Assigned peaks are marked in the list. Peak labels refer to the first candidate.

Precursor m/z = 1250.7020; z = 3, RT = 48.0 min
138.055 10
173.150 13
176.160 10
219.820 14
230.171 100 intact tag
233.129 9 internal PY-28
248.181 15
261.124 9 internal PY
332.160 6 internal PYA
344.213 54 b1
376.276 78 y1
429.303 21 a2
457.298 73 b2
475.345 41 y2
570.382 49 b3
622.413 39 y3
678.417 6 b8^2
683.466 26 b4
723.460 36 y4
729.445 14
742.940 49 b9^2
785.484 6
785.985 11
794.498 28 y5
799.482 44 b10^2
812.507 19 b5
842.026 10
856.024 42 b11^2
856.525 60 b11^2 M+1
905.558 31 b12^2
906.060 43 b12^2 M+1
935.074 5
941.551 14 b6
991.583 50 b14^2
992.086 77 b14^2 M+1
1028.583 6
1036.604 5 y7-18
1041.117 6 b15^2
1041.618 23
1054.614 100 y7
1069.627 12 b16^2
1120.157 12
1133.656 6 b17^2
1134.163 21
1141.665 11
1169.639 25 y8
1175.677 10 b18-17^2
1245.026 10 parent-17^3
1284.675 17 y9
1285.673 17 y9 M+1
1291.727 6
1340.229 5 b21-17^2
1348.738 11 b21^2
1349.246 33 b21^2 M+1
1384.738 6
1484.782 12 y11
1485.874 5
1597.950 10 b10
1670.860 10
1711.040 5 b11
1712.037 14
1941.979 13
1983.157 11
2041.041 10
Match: (tmt)-NIILEEGK(tmt)EILVGDVGQTVDDPYATFVK(tmt) [99%]
Molecular formula: C162[13C]12H280N35[15N]3O52 | Calculated monoisotopic mass: 3749.0747 Da | Mass error: +2.5 ppm | Matched intensity: 83% | Bonds covered: 23 of 27 | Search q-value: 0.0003 | Protein: Cofilin-1 (CFL1, P23528)

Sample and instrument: This one is from Homo sapiens. Proteolytic enzyme: trypsin. Note that fragmentation was by HCD.